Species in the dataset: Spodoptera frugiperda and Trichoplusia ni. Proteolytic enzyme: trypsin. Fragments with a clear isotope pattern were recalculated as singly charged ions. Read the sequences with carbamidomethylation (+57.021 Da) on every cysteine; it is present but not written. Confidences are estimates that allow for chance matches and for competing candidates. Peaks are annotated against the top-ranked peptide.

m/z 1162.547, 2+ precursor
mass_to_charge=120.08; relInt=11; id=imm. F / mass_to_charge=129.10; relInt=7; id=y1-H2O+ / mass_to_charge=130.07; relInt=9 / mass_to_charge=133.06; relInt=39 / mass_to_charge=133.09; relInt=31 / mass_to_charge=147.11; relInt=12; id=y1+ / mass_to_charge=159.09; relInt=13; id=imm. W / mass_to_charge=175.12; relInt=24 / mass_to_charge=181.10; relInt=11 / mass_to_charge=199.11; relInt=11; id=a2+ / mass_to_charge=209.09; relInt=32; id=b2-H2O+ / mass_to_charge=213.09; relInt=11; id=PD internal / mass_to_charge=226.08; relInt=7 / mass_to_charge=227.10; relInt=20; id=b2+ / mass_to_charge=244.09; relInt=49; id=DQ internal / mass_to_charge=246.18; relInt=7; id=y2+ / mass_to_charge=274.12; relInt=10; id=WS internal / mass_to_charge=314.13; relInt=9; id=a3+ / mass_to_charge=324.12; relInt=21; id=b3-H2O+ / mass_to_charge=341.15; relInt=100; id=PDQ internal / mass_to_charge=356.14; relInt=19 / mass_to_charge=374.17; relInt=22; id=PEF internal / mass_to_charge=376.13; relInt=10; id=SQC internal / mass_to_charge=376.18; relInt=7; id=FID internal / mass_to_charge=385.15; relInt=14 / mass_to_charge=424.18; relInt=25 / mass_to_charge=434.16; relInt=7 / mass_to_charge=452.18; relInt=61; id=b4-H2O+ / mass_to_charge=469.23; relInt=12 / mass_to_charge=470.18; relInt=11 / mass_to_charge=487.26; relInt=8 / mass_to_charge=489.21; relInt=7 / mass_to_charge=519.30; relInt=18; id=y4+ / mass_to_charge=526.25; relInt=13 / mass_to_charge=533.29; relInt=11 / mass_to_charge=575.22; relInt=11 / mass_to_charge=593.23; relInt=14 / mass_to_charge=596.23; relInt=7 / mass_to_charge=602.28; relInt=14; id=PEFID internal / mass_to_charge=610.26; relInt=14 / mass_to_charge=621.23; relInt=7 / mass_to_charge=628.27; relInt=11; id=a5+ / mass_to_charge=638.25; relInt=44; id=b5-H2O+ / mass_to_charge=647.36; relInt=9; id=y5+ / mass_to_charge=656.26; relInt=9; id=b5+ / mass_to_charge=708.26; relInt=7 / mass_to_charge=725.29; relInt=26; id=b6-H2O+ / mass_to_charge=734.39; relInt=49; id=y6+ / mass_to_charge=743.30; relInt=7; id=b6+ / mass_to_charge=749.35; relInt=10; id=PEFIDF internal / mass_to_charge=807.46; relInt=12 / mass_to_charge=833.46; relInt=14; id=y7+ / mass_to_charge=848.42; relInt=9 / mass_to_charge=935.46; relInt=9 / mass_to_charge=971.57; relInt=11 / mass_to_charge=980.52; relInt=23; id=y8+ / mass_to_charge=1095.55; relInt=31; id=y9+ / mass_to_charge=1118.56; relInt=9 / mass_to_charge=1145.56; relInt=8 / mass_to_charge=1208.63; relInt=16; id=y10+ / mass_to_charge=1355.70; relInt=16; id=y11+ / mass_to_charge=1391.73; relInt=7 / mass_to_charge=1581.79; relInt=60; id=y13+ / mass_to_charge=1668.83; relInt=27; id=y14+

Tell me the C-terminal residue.
Lysine [K].

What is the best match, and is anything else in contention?
EPDQWSPEFIDFVSQCLVK, probability 99%

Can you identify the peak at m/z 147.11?
The m/z 147.11 peak is y1+, meaning the last residue (K), charge 1+.